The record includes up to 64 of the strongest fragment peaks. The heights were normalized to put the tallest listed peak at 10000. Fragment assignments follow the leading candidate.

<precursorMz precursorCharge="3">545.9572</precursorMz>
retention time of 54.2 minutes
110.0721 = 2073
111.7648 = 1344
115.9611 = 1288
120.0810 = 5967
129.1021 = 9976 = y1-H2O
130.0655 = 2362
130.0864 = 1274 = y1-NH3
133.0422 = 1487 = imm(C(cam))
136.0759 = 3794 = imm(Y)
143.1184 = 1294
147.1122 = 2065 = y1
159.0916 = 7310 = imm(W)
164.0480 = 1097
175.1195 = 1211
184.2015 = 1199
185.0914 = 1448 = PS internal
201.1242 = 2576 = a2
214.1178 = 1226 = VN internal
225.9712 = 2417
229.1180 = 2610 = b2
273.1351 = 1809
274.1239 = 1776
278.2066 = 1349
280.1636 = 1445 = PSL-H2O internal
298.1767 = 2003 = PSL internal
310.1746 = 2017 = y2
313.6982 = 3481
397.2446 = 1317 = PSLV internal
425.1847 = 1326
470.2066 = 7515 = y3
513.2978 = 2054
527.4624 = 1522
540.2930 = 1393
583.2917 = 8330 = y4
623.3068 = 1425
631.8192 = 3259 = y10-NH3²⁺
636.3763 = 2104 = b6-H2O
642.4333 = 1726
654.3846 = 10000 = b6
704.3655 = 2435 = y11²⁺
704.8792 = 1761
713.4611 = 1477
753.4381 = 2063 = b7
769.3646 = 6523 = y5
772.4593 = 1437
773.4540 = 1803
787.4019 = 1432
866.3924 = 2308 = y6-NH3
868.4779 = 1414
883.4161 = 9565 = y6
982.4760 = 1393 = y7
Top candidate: LDKPSLVNWLC[+57.0215]YK
Confidence: very high
PTMs: carbamidomethylation on C11 | Elemental formula: C76H118N18O20S | Error: +0.4 ppm | Residues whose order the peaks leave open: L1-D2, K3-L6

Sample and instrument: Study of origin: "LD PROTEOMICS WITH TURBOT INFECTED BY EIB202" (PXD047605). The sample comes from Scophthalmus maximus. The sample: material: liver lipid droplets; time: 48 hours post-injection; treatment: PBS injection (control). The digesting enzyme was trypsin. Acquisition details: instrument Q Exactive HF, fragmentation HCD.